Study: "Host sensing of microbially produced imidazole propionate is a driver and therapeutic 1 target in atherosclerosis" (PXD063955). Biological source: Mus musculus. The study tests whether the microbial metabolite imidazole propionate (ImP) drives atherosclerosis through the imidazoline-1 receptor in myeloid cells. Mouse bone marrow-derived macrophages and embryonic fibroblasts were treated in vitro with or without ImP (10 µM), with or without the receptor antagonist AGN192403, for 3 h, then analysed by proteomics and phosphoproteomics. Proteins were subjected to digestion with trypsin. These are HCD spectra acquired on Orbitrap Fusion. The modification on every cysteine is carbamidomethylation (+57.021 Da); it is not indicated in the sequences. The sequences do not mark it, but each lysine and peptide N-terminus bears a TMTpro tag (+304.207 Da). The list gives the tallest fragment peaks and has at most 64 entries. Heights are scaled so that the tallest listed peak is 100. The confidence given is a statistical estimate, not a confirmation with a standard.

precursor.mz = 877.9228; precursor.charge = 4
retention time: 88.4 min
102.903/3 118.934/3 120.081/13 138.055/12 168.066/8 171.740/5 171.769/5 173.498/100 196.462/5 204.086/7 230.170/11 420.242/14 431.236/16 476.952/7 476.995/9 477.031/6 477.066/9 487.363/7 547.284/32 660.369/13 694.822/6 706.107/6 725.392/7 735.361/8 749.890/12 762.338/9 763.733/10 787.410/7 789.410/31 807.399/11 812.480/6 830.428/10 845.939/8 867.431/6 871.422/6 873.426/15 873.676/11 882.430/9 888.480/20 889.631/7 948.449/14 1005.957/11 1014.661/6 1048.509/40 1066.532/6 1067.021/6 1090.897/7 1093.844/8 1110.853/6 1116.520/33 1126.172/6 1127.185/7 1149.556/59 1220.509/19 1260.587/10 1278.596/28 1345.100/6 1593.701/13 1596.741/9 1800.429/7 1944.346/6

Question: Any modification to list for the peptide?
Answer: Negative.

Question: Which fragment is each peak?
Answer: y4 at 431.236, y7 at 762.338, y11 at 1220.509, y14^2 at 948.449, y15^2 at 1005.957, y18^3 at 882.430, b1 at 420.242, b3 at 735.361, b7^2 at 749.890, b8^2 at 807.399, b9^2 at 871.422, b10^3 at 725.392, b11^3 at 763.733, b12^3 at 787.410, b13^3 at 830.428, parent-17^4 at 873.676

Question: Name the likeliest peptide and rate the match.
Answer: DWEESKDDQKDAEEESEDQAGR
Confidence in the match: 0.99

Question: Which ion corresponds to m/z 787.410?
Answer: m/z 787.410 = b12^3; the first 12 residues (DWEESKDDQKDA), charge 3+.

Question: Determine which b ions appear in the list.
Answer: b1, b3, b7, b8, b9, b10, b11, b12 and b13.

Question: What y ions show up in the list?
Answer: y4, y7, y11, y14, y15 and y18.